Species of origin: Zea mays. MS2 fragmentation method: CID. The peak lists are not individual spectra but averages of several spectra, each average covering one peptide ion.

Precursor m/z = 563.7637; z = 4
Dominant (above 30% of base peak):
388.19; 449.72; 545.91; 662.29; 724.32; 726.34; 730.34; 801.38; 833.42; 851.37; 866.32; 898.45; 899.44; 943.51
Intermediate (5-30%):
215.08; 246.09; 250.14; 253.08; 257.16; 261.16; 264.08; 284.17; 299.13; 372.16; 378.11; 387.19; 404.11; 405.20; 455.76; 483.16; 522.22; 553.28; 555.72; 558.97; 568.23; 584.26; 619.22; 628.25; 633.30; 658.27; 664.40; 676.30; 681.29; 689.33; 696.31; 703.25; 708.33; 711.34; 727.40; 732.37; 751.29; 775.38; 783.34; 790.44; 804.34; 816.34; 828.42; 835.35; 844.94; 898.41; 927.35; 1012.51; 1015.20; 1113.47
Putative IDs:
1) ELFYSFHTDDVPAESVMHK, probability 90%
Modifications: none | Matched intensity: 32% | Order taken from the database: L2-Y4, S5-D10, E14-M17, H18-K19
Identified fragments: 284.17 (y2+); 372.16 (internal SFH); 387.19 (internal AESV); 449.72 (y8++); 553.28 (b4+); 584.26 (y5-NH3+); 628.25 (b10++); 708.33 (y18+++); 724.32 (y13-H2O++); 726.34 (b12++); 730.34 (y6+); 801.38 (y7+); 898.45 (y8+); 899.44 (y8+ M+1)